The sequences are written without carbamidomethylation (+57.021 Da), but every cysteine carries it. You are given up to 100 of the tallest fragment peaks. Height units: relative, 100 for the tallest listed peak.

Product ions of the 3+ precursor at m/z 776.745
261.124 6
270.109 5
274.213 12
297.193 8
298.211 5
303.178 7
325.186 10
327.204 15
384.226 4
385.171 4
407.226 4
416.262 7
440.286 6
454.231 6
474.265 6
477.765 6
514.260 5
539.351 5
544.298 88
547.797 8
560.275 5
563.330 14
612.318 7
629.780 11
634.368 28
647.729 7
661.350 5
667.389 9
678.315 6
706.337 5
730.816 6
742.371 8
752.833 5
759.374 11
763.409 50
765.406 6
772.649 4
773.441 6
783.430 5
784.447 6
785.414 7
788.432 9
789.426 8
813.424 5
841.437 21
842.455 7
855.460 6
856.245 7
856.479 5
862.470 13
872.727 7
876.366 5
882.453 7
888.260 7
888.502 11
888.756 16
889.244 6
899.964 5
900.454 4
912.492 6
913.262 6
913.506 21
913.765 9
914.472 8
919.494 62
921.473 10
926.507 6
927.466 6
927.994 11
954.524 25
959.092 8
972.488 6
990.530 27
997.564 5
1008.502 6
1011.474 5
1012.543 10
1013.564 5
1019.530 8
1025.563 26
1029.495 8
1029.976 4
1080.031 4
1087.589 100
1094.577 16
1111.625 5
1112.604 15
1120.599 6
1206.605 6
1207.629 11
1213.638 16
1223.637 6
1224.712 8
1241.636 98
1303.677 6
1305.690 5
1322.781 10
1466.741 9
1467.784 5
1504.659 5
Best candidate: VLDEREVLASEPAGVEAFLQR - almost certain
Mods: none; Elemental formula: C102H166N28O34; Monoisotopic mass: 2327.2121 Da; Cleavages seen: 14 of 20; Observed mass: 2327.213 Da; Stretches of unproven order: V1-E6, Q20-R21
Peak assignments:
* 303.18 = y2
* 325.19 = PAGV internal
* 385.17 = ASEP internal
* 416.26 = y3
* 454.23 = PAGVE internal
* 477.77 = b8 2+
* 514.26 = LDER internal
* 544.30 = y10 2+
* 547.80 = b10-H2O 2+
* 563.33 = y4
* 612.32 = b11-H2O 2+
* 634.37 = y5
* 742.37 = b6
* 763.41 = y6
* 785.41 = y15-NH3 2+
* 841.44 = b7
* 862.47 = y7
* 919.49 = y8
* 927.99 = y17-NH3 2+
* 954.52 = b8
* 990.53 = y9
* 997.56 = a9
* 1025.56 = b9
* 1087.59 = y10
* 1094.58 = b10-H2O
* 1112.60 = b10
* 1213.64 = a11
* 1223.64 = b11-H2O
* 1241.64 = b11
* 1303.68 = y12
* 1466.74 = b14

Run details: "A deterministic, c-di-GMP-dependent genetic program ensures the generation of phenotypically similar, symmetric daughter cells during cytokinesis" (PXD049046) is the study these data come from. Species: Myxococcus xanthus. Sample conditions: material: cells; treatment: biotin 100 µM and cephalexin 35 µg/ml; time: 4 h; medium: 1% CTT liquid medium; extract: streptavidin enrichment of biotinylated proteins, on-bead tryptic digest. Proteolysis: trypsin. Precursors were fragmented using HCD; instrument: Orbitrap Exploris 480.